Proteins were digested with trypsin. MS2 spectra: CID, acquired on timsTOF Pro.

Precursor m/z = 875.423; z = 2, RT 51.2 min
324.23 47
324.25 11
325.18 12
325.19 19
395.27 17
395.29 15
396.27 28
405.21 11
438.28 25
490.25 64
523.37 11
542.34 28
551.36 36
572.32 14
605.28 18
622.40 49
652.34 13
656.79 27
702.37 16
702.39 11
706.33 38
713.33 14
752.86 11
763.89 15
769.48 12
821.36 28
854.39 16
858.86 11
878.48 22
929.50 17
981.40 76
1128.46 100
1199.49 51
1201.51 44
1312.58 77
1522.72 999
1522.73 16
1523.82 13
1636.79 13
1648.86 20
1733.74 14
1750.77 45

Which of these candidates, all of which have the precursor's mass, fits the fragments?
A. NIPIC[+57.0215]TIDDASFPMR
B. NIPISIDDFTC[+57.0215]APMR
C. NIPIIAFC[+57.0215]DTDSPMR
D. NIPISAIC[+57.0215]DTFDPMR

Select C (NIPIIAFC[+57.0215]DTDSPMR). Matching b and y ions: 5 for A, 5 for B, 14 for C and 5 for D.

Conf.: secure
Interpreted peaks: 324.23 -> internal-IPI, 325.18 -> b3, 395.27 -> internal-PIIA, 438.28 -> b4, 490.25 -> y4, 542.34 -> internal-PIIAF, 551.36 -> b5, 605.28 -> y5, 622.40 -> b6, 656.79 -> y11 2+, 706.33 -> y6, 713.33 -> y12 2+, 752.86 -> y13-H2O 2+, 769.48 -> b7, 821.36 -> y7, 929.50 -> b8, 981.40 -> y8, 1128.46 -> y9, 1199.49 -> y10, 1312.58 -> y11, 1522.72 -> y13